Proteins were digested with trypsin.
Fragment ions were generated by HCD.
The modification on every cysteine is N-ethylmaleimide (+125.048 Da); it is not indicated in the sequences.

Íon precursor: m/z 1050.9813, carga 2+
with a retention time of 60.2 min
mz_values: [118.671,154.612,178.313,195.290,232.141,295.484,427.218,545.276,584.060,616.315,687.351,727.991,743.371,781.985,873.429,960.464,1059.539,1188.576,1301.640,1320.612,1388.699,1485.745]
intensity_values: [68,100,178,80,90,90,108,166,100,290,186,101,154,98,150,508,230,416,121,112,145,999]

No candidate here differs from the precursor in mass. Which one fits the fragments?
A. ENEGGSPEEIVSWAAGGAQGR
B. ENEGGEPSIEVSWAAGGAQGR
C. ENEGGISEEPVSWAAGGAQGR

Answer: B
Matches among the b and y ions: 8 for A, 12 for B and 7 for C.

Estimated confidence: high, 99%
Ion assignments:
m/z 232.141: y2
m/z 427.218: internal-EPSI
m/z 545.276: y6
m/z 616.315: y7
m/z 687.351: y8
m/z 743.371: y15^2
m/z 873.429: y9
m/z 960.464: y10
m/z 1059.539: y11
m/z 1188.576: y12
m/z 1301.640: y13
m/z 1388.699: y14
m/z 1485.745: y15